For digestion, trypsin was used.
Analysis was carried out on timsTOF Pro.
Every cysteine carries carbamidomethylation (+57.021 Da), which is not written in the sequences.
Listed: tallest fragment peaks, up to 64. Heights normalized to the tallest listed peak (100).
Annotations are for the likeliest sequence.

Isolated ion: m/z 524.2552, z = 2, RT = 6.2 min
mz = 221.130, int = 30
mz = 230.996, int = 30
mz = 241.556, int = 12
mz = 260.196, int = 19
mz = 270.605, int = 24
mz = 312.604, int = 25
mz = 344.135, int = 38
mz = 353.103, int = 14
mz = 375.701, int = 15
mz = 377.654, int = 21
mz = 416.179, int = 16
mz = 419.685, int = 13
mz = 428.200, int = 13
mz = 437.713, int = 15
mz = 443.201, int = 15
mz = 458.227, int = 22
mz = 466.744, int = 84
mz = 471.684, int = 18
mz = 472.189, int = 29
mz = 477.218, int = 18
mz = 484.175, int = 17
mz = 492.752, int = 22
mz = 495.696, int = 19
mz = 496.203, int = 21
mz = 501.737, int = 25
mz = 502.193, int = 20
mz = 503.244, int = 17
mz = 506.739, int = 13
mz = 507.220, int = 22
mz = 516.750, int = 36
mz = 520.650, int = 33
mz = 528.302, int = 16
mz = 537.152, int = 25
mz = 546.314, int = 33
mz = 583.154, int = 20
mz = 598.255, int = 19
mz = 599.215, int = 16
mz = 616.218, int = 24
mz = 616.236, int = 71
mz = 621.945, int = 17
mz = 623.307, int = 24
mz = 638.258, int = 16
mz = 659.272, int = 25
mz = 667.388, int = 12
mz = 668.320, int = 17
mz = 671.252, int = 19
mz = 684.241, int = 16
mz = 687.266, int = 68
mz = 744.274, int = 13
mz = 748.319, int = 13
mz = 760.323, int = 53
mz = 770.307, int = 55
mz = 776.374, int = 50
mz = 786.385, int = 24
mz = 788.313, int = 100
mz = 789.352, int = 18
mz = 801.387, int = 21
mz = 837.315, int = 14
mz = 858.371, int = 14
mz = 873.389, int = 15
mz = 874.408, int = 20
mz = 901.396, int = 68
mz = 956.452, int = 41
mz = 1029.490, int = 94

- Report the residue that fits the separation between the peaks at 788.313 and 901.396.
  A residue mass of 113.084, that of leucine or isoleucine (L/I), matches the observed gap of 113.083.

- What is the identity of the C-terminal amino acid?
  Lysine (K)

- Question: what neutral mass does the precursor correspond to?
  Applying (m/z − 1.00728) × 2 yields 1046.496 Da.

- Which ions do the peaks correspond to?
  y_2+	260.196
b_6++	344.135
y_8-NH3++	458.227
y_8++	466.744
b_4-H2O+	484.175
b_4+	502.193
y_5+	546.314
b_5+	616.236
a_6+	659.272
b_6+	687.266
a_7+	760.323
b_7-H2O+	770.307
y_7+	776.374
b_7+	788.313
b_8+	901.396

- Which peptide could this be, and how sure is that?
  * DRDDNATLK, secure

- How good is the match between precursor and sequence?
  The deviation from the calculated m/z of 524.2569 is -3.2 ppm.

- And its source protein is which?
  Uncharacterized protein (Amuc_0126, B2ULS6), residues 623 to 631.

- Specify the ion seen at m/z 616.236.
  The signal at m/z 616.236 corresponds to b_5+, namely the first 5 residues (DRDDN), charge 1+.

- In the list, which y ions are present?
  y2, y5, y7 and y8.